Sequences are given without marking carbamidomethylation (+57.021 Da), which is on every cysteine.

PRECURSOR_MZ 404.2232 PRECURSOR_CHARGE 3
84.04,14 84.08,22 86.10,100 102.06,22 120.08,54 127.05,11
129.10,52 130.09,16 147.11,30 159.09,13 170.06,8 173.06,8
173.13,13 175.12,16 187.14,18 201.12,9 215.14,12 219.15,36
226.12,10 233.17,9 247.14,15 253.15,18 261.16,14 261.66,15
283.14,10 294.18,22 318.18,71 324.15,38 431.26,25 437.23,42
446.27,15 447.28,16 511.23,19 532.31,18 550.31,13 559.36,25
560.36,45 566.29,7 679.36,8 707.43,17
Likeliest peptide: WHLIETIGNK
Confidence: 99%
Competing matches: none
Monoisotopic mass: 1209.6506 Da; Share of listed intensity explained: 57%; Bonds covered: 8 of 9; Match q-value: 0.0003; Protein match: Digestive cysteine proteinase 1 (PSYICH_LOCUS10372, A0A9P0GGN1); Position in protein: 147-156
Matched peaks:
84.04 → Imm-E-H2O
84.08 → Imm-K-NH3
86.10 → Imm-L/I
102.06 → Imm-E
129.10 → y1-H2O
130.09 → y1-NH3
147.11 → y1
159.09 → Imm-W
187.14 → int TI-CO
215.14 → int TI
261.16 → y2
318.18 → y3
324.15 → b2
431.26 → y4
437.23 → b3
532.31 → y5
550.31 → b4
679.36 → b5

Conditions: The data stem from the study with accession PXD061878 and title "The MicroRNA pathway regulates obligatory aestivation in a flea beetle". The sample was prepared from Psylliodes chrysocephalus. Recorded for this sample: material: whole body, adult females (pool of 4). Peptides were produced with trypsin as the protease. Fragment spectra were generated by HCD and measured on Q Exactive.